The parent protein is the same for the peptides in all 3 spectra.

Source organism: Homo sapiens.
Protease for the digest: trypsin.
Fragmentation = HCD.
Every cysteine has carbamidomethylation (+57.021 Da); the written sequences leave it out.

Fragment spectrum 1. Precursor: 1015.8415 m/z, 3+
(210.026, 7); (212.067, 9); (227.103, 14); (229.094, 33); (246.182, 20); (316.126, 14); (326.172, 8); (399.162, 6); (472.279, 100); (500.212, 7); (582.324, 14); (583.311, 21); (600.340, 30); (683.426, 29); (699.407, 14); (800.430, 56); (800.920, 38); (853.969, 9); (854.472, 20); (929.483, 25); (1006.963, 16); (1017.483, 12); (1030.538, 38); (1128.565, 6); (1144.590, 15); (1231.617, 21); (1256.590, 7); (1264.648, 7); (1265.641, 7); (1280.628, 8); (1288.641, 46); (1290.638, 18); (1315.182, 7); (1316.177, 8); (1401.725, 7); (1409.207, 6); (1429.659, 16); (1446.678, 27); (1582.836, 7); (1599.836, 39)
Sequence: NNSTTTNNSKPSSLPTLGSNTETVQPEVK (confidence 0.99)
Assigned peaks:
  472.279 y4+
  1288.641 y12+
  1599.836 y15+
  1030.538 y9+
  229.094 b2+
  600.340 y5+
  1446.678 b14+
  929.483 y8+
  1231.617 y11+
  583.311 y5-NH3+
  246.182 y2+
  1429.659 b14-NH3+
  1144.590 y10+
  699.407 y6+
  227.103 internal PE
  316.126 b3+
  582.324 y5-H2O+
  212.067 b2-NH3+
  326.172 internal PEV
  1401.725 y13+
  1315.182 y25++
  500.212 b5-H2O+
  1264.648 y24++
  1409.207 y27++
  399.162 b4-H2O+

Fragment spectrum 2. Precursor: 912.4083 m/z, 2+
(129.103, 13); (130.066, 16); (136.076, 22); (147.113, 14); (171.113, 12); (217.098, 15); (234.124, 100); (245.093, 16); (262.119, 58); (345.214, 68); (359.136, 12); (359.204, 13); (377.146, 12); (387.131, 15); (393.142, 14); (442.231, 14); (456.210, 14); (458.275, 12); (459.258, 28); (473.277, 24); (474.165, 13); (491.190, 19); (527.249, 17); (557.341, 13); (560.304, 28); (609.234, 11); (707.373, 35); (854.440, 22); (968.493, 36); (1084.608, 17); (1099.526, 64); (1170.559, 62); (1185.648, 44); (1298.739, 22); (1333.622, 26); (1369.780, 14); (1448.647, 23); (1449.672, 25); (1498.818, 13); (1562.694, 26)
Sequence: NFNDYAMNFFTNPTK (confidence 0.99)
Assigned peaks:
  234.124 a2+
  345.214 y3+
  1099.526 y9+
  1170.559 y10+
  262.119 b2+
  968.493 y8+
  707.373 y6+
  459.258 y4+
  560.304 y5+
  1562.694 y13+
  1333.622 y11+
  1448.647 y12+
  854.440 y7+
  136.076 Imm-Y
  491.190 b4+
  245.093 b2-NH3+
  147.113 y1+
  442.231 y4-NH3+
  393.142 internal NDY
  474.165 b4-NH3+
  129.103 y1-H2O+
  377.146 internal FND
  359.136 b3-NH3+
Probable co-eluting peptide: TPQEAITDGLEIVVSPR, charge 2, m/z 912.99; its peaks: y3+ 359.204, b4+ 456.210, y4+ 458.275, b5+ 527.249, y5+ 557.341, y10+ 1084.608, y11+ 1185.648, y12+ 1298.739, y14+ 1498.818

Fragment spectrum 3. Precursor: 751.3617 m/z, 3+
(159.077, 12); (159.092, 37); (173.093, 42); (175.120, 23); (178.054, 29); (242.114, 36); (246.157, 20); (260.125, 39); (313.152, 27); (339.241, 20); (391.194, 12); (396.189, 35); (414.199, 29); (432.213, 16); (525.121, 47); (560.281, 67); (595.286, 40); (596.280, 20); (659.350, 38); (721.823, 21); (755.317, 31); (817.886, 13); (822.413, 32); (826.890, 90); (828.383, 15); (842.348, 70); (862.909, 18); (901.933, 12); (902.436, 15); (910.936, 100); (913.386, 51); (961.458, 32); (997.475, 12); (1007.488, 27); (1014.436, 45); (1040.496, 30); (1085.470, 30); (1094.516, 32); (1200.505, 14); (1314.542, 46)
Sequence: TASATPAPLKNDATASCGFSER (confidence 0.99)
Assigned peaks:
  910.936 y17++
  826.890 y15++
  842.348 y7+
  913.386 y8+
  1314.542 y12+
  1014.436 y9+
  173.093 b2+
  595.286 y5+
  260.125 b3+
  242.114 b3-H2O+
  961.458 y18++
  755.317 y6+
  1040.496 y20++
  1085.470 y10+
  414.199 b5-H2O+
  313.152 b4-H2O+
  175.120 y1+
  721.823 y13++
  339.241 internal PLK
  432.213 b5+
  902.436 y17-H2O++ M+1
  1200.505 y11+
  817.886 y15-H2O++
  391.194 y3+
  159.077 internal AS
  901.933 y17-H2O++

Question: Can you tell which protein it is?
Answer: Methylcytosine dioxygenase TET1 (TET1, Q8NFU7).